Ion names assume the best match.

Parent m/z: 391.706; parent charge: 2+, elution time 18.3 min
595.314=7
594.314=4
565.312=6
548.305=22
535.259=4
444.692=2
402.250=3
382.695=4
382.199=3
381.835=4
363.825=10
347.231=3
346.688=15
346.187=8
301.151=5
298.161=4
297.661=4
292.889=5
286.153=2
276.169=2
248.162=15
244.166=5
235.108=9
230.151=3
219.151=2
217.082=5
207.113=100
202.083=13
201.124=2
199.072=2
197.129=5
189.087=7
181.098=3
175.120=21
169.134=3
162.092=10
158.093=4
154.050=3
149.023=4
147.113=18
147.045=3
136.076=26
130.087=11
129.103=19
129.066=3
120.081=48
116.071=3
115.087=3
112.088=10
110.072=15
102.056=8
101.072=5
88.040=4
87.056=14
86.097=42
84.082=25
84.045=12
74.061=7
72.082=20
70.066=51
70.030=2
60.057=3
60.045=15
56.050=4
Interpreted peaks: a2 207.11; imm F 120.08; imm K-NH3 84.08; y5 548.31; imm V 72.08; y1-H2O 129.10; y1 147.11; y2 248.16; a1 60.05; imm N 87.06; y1-NH3 130.09; b2 235.11; imm T 74.06; int SNV 301.15; b5 535.26; y3 347.23; y2-H2O 230.15
Candidate: SFSNVTK
Probability: 0.90
Modifications: none | Explained intensity: 48% | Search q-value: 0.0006 | Protein match: Activating signal cointegrator 1 complex subunit 3 (ASCC3, Q8N3C0) | Location: 12-18 | Neutral mass: 781.397 Da

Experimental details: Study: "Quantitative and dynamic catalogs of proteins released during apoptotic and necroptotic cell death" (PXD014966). Sample: Homo sapiens. enzyme=trypsin. Fragmentation by HCD.